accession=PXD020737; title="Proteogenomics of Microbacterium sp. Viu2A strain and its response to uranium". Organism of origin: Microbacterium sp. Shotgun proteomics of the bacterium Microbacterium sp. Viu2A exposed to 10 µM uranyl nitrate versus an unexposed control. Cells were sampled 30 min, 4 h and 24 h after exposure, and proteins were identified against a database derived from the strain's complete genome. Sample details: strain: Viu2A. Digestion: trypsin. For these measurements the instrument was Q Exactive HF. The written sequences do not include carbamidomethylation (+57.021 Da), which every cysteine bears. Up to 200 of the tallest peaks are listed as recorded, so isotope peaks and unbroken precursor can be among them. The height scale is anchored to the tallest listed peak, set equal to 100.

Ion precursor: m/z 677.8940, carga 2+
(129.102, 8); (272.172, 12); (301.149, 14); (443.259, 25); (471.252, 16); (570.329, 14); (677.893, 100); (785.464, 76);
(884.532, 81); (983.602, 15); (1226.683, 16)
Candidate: KGDAVVGSIKQPR
Confidence: 0.99
Lower-ranked matches: none
Error: +0.4 ppm | Intensity explained: 98% | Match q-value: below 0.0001 | Residues whose order the peaks leave open: G2-D3, G7-Q11, P12-R13
Peak labels: 272.172 y2, 301.149 b3, 443.259 a5, 471.252 b5, 570.329 b6, 677.893 p^2, 785.464 y7, 884.532 y8, 983.602 y9, 1226.683 y12